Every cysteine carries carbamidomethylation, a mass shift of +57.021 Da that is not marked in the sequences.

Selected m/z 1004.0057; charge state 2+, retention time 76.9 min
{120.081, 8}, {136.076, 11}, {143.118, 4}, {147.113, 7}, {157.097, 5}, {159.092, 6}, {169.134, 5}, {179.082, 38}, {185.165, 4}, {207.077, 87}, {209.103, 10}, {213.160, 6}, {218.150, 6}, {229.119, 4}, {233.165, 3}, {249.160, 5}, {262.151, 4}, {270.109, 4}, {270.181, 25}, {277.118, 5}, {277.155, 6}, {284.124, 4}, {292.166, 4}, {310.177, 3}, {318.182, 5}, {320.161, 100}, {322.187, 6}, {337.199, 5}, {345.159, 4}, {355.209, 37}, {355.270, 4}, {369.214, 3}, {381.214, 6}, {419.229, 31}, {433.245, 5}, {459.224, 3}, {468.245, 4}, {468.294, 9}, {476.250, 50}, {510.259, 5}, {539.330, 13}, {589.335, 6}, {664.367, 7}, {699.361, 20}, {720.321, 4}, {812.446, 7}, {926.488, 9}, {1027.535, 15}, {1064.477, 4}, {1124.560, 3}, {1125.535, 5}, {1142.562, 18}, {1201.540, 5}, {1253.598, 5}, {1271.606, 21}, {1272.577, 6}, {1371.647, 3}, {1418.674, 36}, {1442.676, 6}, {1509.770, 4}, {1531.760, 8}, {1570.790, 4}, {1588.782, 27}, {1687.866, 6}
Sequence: [Carbamyl]-YLVGLFEDTNLCAIHAK, probability 0.99
PTMs: carbamylation on the N-terminus
Precursor mass error: +1.8 ppm
Matched intensity: 83%
Cleavages seen: 16 of 16
Order taken from the database: none
Annotated peaks: 147.113 = y1 | 218.150 = y2 | 355.209 = y3 | 468.294 = y4 | 539.330 = y5 | 699.361 = y6 | 812.446 = y7 | 926.488 = y8 | 1027.535 = y9 | 1142.562 = y10 | 1271.606 = y11 | 1418.674 = y12 | 1531.760 = y13 | 1588.782 = y14 | 207.077 = b1 | 320.161 = b2 | 419.229 = b3 | 476.250 = b4 | 589.335 = b5 | 337.199 = y3-H2O | 1124.560 = y10-H2O | 1125.535 = y10-NH3 | 1253.598 = y11-H2O | 179.082 = a1 | 292.166 = a2 | 157.097 = internal VG | 185.165 = internal LV-CO | 209.103 = internal HA | 213.160 = internal LV | 270.181 = internal LVG | 277.118 = internal FE | 318.182 = internal GLF | 322.187 = internal AIH | 345.159 = internal LCA | 120.081 = immonium F | 136.076 = immonium Y

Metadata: The biological source of the sample is Homo sapiens. Sample conditions: clinical group: histologically normal; time: adult; material: monocytes; extract: basic reversed-phase peptide fractionation; method: basic reversed-phase fractionation, LTQ Orbitrap Elite; fraction: 02. Precursors were fragmented using HCD.